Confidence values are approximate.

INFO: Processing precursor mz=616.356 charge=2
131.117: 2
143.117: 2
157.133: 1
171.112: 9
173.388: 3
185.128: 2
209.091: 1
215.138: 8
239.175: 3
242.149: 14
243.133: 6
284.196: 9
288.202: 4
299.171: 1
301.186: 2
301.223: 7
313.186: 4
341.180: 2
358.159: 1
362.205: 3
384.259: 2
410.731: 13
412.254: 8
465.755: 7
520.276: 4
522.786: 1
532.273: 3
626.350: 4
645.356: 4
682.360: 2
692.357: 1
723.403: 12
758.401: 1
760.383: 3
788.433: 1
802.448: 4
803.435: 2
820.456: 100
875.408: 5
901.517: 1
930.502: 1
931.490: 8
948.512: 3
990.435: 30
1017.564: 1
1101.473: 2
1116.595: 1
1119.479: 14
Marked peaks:
820.456 y8
242.149 int. LQ
410.731 y8²⁺
723.403 y7
284.196 b3
171.112 b2
931.490 y9-NH3
412.254 b4
465.755 y9-H2O²⁺
313.186 int. ALQ
626.350 y6
520.276 int. PPPLD
802.448 y8-H2O
948.512 y9
362.205 y7²⁺
143.117 a2
301.186 y3
803.435 y8-NH3
384.259 a4
185.128 int. AL
930.502 y9-H2O
522.786 y10-NH3²⁺
157.133 int. AL-CO
Best hit: VALQPPPLDGPK 0.99
PTMs: none | Elemental formula: C57H94N14O16 | Calculated monoisotopic mass: 1230.6972 Da | Backbone bonds with an ion: 6 of 11 | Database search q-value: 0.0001 | Protein match: L-2,4-diaminobutyrate decarboxylase (ddc, A0A0D8FQK6) | Protein positions: 23-34 | Precursor neutral mass: 1230.697 Da | Order not fixed by the main ion series: V1-A2, P7-D9, G10-K12
Probably co-isolated: IEDDDLEDLR/2 at m/z 616.79, with b2 243.133, y2 288.202, b3 358.159, y4 532.273, y5 645.356, y6 760.383, y7 875.408, y8 990.435, y9 1119.479

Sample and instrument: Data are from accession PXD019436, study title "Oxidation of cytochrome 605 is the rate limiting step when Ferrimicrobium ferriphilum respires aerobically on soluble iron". The material is from Ferrimicrobium acidiphilum DSM 19497. Conditions of this sample: run type: fraction series; strain: DSM 19497; material: cells; fraction: basic reverse phase fraction 09. For digestion, trypsin was used. For these measurements the instrument was Orbitrap Fusion and fragmentation was done by HCD.